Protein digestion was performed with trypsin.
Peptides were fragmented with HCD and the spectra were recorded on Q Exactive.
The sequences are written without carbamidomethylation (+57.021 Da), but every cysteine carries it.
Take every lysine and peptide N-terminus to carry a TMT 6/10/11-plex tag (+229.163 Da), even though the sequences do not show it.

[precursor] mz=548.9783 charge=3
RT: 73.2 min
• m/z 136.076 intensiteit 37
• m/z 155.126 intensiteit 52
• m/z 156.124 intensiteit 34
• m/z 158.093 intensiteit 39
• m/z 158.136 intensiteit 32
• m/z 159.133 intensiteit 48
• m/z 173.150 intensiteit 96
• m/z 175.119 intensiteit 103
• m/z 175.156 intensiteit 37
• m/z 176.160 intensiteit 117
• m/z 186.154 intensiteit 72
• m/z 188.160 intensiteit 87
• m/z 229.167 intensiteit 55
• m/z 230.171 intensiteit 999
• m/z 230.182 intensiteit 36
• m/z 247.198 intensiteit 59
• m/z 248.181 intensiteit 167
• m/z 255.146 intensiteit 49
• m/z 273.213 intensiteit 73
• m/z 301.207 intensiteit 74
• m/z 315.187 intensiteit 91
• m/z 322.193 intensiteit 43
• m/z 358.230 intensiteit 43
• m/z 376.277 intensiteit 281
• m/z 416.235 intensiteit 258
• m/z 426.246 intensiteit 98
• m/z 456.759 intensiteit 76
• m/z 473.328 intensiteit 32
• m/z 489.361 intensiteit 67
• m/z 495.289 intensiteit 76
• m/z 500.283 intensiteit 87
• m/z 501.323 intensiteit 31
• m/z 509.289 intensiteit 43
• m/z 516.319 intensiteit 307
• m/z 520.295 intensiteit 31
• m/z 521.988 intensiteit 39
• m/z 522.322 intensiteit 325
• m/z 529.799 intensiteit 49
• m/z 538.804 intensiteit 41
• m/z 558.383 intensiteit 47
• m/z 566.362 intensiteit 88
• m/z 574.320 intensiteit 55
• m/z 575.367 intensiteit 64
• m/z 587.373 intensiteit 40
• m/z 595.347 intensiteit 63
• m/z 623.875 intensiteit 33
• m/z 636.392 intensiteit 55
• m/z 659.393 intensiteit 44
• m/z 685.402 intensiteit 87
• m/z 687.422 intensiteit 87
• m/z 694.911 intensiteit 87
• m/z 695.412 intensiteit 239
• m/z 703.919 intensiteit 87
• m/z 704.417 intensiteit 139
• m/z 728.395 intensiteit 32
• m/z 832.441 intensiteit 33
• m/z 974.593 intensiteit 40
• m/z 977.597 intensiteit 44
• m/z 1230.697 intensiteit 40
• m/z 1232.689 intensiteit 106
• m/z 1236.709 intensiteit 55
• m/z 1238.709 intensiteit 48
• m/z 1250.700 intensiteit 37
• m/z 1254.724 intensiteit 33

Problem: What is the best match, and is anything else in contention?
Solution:
#1 ADSKES[Phospho]LK (prob. 99%)

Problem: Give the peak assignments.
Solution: 376.277: y1 +K; 489.361: y2 +L; 301.207: b1 +A; 416.235: b2 +D; 495.289: b5²⁺ +SKE; 558.383: y3-H3PO4; 687.422: y4-H3PO4; 566.362: y6-H3PO4²⁺; 623.875: y7-H3PO4²⁺; 529.799: b6-H3PO4²⁺; 273.213: a1; 516.319: parent-H3PO4³⁺; 230.171: intact tag

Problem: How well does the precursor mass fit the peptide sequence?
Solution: Since the calculated m/z is 548.9774, the error works out to +1.6 ppm.

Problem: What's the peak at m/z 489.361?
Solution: The ion y2 gives the peak at m/z 489.361; it corresponds to the last 2 residues (LK), charge 1+.